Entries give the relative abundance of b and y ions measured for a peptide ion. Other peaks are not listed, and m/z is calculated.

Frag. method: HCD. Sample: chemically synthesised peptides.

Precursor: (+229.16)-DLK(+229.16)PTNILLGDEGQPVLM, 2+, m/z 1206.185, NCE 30
263.14  140 y2+
345.20  90 b1+
458.28  20 b2+
459.26  480 y4+
587.32  20 y5+
733.97  180 b9++
762.48  40 b10++
815.54  160 b3+
820.00  250 b11++
884.52  160 b12++
913.03  110 b13++
945.43  20 y9+
977.06  1000 b14++
977.55  620 y16++
1013.64  10 b5+
1025.58  70 b15++
1058.52  10 y10+
1075.12  350 b16++
1127.68  30 b6+
1131.66  190 b17++
1240.77  60 b7+
1353.85  70 b8+
1466.93  70 b9+
1523.96  10 b10+
1638.98  30 b11+
1768.03  20 b12+
1825.05  10 b13+
1953.11  50 b14+
1954.09  30 y16+

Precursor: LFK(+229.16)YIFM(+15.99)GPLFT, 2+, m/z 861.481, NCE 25
261.16  20 b2+
267.13  130 y2+
477.27  210 y4+
521.32  30 b6++
534.29  300 y5+
594.84  130 b7++
618.42  140 b3+
623.35  320 b8++
671.88  500 b9++
681.33  130 y6+
728.42  1000 b10++
731.40  70 y10++
781.48  190 b4+
801.95  550 b11++
828.40  120 y7+
894.57  460 b5+
1041.63  360 b6+
1104.54  20 y9+
1188.67  380 b7+
1245.69  250 b8+
1455.83  30 b10+

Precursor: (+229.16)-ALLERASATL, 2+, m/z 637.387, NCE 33
132.10  110 y1+
233.15  640 y2+
301.21  710 b1+
304.19  30 y3+
406.76  570 b5++
414.29  440 b2+
442.28  170 b6++
485.80  250 b7++
521.32  420 b8++
527.38  350 b3+
571.84  1000 b9++
618.36  430 y6+
656.42  480 b4+
747.40  160 y7+
860.48  240 y8+
973.57  350 y9+
1041.63  40 b8+

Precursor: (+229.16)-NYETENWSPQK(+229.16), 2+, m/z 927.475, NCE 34
344.21  270 b1+
376.28  440 y1+
504.33  60 y2+
507.28  140 b2+
601.39  1000 y3+
636.32  300 b3+
688.42  350 y4+
737.37  110 b4+
866.41  200 b5+
874.50  150 y5+
980.45  260 b6+
988.54  100 y6+
1117.58  40 y7+
1166.53  160 b7+
1218.63  80 y8+
1253.56  170 b8+
1347.67  40 y9+

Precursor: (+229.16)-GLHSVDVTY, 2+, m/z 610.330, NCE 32
182.08  50 y1+
283.13  100 y2+
312.69  140 b4++
362.22  50 b5++
400.28  40 b2+
419.73  1000 b6++
469.27  90 b7++
519.79  40 b8++
537.33  90 b3+
624.37  60 b4+
723.44  40 b5+
838.46  210 b6+
937.53  50 b7+

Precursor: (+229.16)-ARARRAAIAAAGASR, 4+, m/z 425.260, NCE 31
175.12  414 y1+
229.16  69 b2++
231.13  69 y5++
262.15  103 y2+
280.85  69 b5+++
304.53  34 b6+++
328.21  172 b7+++
333.19  138 y3+
342.73  34 b4++
365.91  138 b8+++
389.59  310 b9+++
390.21  1000 y4+
394.22  172 y9++
413.26  310 b10+++
436.94  172 b11+++
455.95  345 b12+++
461.25  724 y5+
479.63  138 b13+++
508.64  138 b14+++
532.28  379 y6+
583.88  138 b9++
603.32  207 y7+
619.39  103 b10++
683.42  138 b12++

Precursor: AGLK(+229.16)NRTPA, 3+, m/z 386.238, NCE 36
129.07  160 b2+
187.11  930 y2+
288.16  100 y3+
435.28  420 b6++
444.26  90 y4+
458.28  1000 y6++
485.80  150 b7++
514.82  390 y7++
543.34  730 y8++
558.30  810 y5+
713.45  90 b5+

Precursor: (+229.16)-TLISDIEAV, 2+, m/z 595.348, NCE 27
118.09  140 y1+
189.12  450 y2+
318.17  50 y3+
444.30  40 b2+
557.39  260 b3+
644.42  90 b4+
759.45  1000 b5+
872.53  530 b6+
1001.57  630 b7+
1072.61  130 b8+

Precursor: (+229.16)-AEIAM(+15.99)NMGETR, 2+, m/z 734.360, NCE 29
175.12  300 y1+
276.17  1000 y2+
301.21  310 b1+
405.21  20 y3+
430.25  460 b2+
462.23  70 y4+
543.33  240 b3+
593.27  50 y5+
614.37  210 b4+
707.31  60 y6+
761.41  70 b5+
854.35  30 y7+
875.45  50 b6+
925.39  70 y8+
1006.49  50 b7+
1038.47  70 y9+
1192.55  130 b9+
1293.60  30 b10+

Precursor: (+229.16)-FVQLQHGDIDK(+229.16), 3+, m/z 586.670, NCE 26
376.28  250 y1+
457.25  1000 y6++
491.30  333 y2+
491.79  500 b6++
520.30  333 b7++
577.81  667 b8++
604.37  583 b3+
634.35  250 b9++
691.87  167 b10++
717.45  250 b4+
719.41  250 y4+
776.44  833 y5+
845.51  667 b5+
913.49  167 y6+

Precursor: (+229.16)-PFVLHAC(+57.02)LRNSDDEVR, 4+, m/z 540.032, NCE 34
175.12  160 y1+
274.19  430 y2+
327.22  10 b1+
403.23  150 y3+
412.26  220 b5++
441.92  30 b9+++
447.77  60 b6++
474.29  410 b2+
479.94  10 b10+++
491.23  620 y12+++
518.26  150 y4+
527.79  40 b7++
528.92  70 y13+++
547.29  90 b12+++
552.28  50 y9++
573.36  740 b3+
584.33  20 b8++
585.63  180 b13+++
628.65  190 b14+++
632.29  320 y10++
633.28  90 y5+
662.38  20 b9++
667.81  1000 y11++
686.44  560 b4+
720.32  20 y6+
736.34  570 y12++
792.88  110 y13++
834.36  30 y7+
842.42  20 y14++
877.95  20 b13++
915.95  20 y15++
942.47  20 b14++

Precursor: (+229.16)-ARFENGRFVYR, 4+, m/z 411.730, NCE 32
175.12  870 y1+
229.16  240 b2++
301.21  170 b1+
338.18  920 y2+
354.20  420 b7+++
367.21  410 b4++
399.22  250 y6++
403.22  230 b8+++
424.23  240 b5++
436.25  150 b9+++
437.25  820 y3+
452.75  470 b6++
456.25  910 y7++
490.60  250 b10+++
520.77  680 y8++
530.80  100 b7++
584.32  1000 y4+
594.30  860 y9++

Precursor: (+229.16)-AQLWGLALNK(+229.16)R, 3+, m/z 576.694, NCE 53
175.12  340 y1+
301.21  680 b1+
380.26  10 y4++
429.27  1000 b2+
472.32  30 y6++
532.38  20 y2+
542.35  350 b3+
646.42  20 y3+
728.43  80 b4+
759.50  10 y4+
785.45  210 b5+
830.54  20 y5+
898.53  30 b6+
943.62  10 y6+
969.57  10 b7+
1000.65  30 y7+
1186.73  20 y8+

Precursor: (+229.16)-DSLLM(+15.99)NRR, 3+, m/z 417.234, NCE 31
166.11  30 y2++
175.12  330 y1+
223.14  120 y3++
296.65  10 y4++
331.22  10 y2+
345.20  190 b1+
353.19  20 y5++
432.23  540 b2+
445.26  50 y3+
453.25  110 y7++
538.29  60 b7++
545.31  1000 b3+
592.30  10 y4+
658.40  230 b4+
805.43  10 b5+